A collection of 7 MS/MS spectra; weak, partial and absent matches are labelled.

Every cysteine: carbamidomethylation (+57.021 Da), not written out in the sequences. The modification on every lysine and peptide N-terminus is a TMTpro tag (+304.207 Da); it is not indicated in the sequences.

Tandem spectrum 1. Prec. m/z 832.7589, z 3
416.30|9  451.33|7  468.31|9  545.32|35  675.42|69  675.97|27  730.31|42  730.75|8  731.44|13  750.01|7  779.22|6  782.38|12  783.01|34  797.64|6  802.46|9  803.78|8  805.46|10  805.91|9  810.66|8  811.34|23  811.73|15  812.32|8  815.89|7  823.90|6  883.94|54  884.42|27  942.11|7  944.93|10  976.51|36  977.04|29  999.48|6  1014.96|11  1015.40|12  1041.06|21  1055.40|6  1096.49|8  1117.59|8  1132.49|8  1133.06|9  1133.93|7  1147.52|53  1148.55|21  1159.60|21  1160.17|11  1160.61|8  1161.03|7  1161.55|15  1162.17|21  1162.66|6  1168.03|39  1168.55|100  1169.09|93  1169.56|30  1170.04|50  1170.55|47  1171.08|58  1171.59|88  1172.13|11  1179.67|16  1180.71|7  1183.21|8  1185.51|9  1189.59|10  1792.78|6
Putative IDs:
1. YFDACADAVSKDELQR | 90%
Modifications: only the fixed ones
Species: Homo sapiens
Measured neutral mass: 2495.255 Da
Order not shown by the fragments: F2-D3, A4-D7, A8-V9, S10-D12, L14-Q15
Marked peaks: y3 (416.30), b1 (468.31), y4 (545.32), y9 2+ (675.42), b3 (730.31), y13 2+ (883.94), b12 2+ (976.51), y15 2+ (1015.40), b13 2+ (1041.06), b7 (1147.52), b7 13C (1148.55), b15 2+ (1161.55), y7 (1179.67), y7 13C (1180.71)

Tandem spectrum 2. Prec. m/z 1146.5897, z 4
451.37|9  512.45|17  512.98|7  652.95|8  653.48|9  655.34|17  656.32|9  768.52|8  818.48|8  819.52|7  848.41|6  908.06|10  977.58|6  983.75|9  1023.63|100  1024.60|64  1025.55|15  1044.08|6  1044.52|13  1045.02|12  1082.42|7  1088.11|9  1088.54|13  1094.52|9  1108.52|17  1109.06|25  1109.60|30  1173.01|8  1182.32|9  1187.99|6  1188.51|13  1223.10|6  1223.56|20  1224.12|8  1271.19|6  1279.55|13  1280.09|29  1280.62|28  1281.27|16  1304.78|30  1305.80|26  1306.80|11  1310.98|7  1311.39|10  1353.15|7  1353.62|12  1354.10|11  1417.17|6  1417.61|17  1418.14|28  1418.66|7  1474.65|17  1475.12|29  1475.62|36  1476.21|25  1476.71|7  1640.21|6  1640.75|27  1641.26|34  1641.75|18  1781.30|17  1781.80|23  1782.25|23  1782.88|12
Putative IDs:
1. YLNQDYEALRNECLEAGTLFQDPSFPAIPSALGFK | 90%
Modifications: only the fixed ones
Species: Homo sapiens
Measured neutral mass: 4582.330 Da
Order not shown by the fragments: Y1-L14, A16-G17, P23-F25, P26-I28, P29-A31, G33-F34
Marked peaks: y1 (451.37), y7 2+ (512.45), y10 2+ (652.95), y3 (655.34), y3 13C (656.32), y4 (768.52), y13 2+ (818.48), y7 (1023.63), y7 13C (1024.60), b14 2+ (1044.08), b15 2+ (1108.52), b17 2+ (1173.01), b18 2+ (1223.56), b19 2+ (1280.09), y10 (1304.78), b20 2+ (1353.62), b21 2+ (1417.61), b22 2+ (1475.12), b25 2+ (1640.75), b28 2+ (1781.30)

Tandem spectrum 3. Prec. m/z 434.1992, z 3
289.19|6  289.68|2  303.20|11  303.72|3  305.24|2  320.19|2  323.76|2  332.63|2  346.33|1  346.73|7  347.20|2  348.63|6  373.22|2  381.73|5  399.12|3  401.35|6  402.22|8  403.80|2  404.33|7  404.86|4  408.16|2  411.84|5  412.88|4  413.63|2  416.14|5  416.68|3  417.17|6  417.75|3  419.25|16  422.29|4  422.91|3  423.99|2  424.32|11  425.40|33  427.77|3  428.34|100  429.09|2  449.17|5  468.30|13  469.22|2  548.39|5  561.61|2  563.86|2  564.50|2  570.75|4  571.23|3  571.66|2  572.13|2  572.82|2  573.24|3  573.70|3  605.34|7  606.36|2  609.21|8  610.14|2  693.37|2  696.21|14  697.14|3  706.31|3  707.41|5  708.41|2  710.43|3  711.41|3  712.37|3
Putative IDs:
1. YHSCCNR | 98%
Modifications: only the fixed ones
Species: Homo sapiens
Measured neutral mass: 1299.576 Da
Order not shown by the fragments: N6-R7
Marked peaks: y2 (289.19), b2 2+ (303.20), y5 2+ (348.63), precursor-H2O 3+ (428.34), y3 (449.17), b1 (468.30), b1 13C (469.22), b2 (605.34), b2 13C (606.36), y4 (609.21), y4 13C (610.14), y5 (696.21), y5 13C (697.14)

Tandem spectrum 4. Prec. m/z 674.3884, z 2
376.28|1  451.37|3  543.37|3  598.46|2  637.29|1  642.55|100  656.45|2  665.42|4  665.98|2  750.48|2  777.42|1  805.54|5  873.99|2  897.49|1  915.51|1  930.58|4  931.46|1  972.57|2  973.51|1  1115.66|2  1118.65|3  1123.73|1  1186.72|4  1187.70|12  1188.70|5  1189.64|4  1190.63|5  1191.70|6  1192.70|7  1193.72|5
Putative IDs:
1. LCNIPLASR | 90%
Modifications: only the fixed ones
Species: Homo sapiens
Measured neutral mass: 1346.762 Da
Order not shown by the fragments: C2-I4, P5-R9
Marked peaks: y5 (543.37), precursor-H2O 2+ (665.42), b4 (805.54), y8 (930.58), y8 13C (931.46)

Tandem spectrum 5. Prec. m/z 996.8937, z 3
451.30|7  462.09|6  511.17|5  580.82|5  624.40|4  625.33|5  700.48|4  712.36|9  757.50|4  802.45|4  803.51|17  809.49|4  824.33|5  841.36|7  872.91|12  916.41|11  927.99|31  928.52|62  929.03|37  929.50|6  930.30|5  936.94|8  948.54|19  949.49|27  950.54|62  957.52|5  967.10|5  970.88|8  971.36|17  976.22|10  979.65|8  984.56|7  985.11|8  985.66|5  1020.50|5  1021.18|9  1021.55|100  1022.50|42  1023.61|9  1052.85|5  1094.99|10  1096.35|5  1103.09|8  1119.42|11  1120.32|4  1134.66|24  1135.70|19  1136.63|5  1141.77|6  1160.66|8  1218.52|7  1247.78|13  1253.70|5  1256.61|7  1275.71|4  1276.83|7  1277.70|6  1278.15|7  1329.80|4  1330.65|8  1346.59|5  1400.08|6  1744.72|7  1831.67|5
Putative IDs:
1. TDLSNIPGLLAIDQVLPEESQK | 90%
Modifications: only the fixed ones
Species: Homo sapiens
Measured neutral mass: 2987.659 Da
Order not shown by the fragments: T1-I6, P7-A11, I12-V15, P17-Q21
Marked peaks: y1 (451.30), b11 2+ (700.48), b15 2+ (928.52), b6 (948.54), b16 2+ (984.56), y16 2+ (1021.18), y6 (1021.55), y6 13C (1022.50), y7 (1134.66), y7 13C (1135.70)

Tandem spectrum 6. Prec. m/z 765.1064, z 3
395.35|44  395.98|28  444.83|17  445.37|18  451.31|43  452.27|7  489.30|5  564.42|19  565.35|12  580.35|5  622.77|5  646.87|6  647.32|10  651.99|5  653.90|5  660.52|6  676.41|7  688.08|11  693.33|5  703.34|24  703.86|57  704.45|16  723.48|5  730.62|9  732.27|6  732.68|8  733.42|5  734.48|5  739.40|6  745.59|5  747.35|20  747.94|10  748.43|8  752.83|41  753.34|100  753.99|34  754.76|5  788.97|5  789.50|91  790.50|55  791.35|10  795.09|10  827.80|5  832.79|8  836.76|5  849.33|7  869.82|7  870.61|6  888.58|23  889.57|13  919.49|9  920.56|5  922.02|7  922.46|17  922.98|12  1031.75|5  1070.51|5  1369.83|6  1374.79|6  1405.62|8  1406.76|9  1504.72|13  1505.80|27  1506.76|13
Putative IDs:
1. LRESERVTVETHTK | 45%
2. ALPFWNEEIVPQIK isolated at M+1 | 20%
3. other | 35%
Measured neutral mass: 2292.297 Da
Marked peaks (top candidate): b4 2+ or y4 2+ (395.98), y1 (451.31), y1 13C (452.27), y9 2+ or b9 2+ (688.08), b3 (703.34), y10 2+ or b10 2+ (752.83), y4 or b4 (790.50), y5 or b5 (919.49), b13 2+ (922.46)

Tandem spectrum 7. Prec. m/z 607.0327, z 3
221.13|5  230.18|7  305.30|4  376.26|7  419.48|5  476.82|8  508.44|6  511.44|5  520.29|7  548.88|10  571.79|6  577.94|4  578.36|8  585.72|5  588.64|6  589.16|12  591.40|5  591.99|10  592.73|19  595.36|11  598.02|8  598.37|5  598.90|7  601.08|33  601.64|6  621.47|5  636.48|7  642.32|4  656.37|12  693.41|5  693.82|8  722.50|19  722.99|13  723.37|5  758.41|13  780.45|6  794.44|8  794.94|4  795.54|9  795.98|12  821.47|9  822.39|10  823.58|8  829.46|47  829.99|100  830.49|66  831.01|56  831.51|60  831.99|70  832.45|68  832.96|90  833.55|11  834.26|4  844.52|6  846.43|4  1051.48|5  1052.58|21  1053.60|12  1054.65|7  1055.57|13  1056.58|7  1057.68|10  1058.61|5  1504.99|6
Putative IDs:
1. AGKSSGSGAGK | 90%
Modifications: only the fixed ones
Species: Homo sapiens
Measured neutral mass: 1818.076 Da
Order not shown by the fragments: K3-S4, G8-A9, G10-K11
Marked peaks: b1 (376.26), b4 2+ (476.82), y2 (508.44), b5-H2O 2+ (511.44), b5 2+ (520.29), b6 2+ (548.88), b7 2+ (592.73), precursor-H2O 3+ (601.08), y4 (636.48), b9 2+ (656.37), y9 2+ (693.82), y10 2+ (722.50), y6 (780.45)

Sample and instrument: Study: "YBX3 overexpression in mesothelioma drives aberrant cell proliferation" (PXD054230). Sample species: Homo sapiens. Recorded for this sample: material: cultured cells; mixed conditions: mesothelioma patient-derived cell lines 7T, 8T, 13T and healthy primary control cells. Proteolysis was carried out with trypsin. The measurements used Orbitrap Fusion Lumos as the mass spectrometer and CID for fragmentation. Fragment m/z values are accurate only to about 0.5.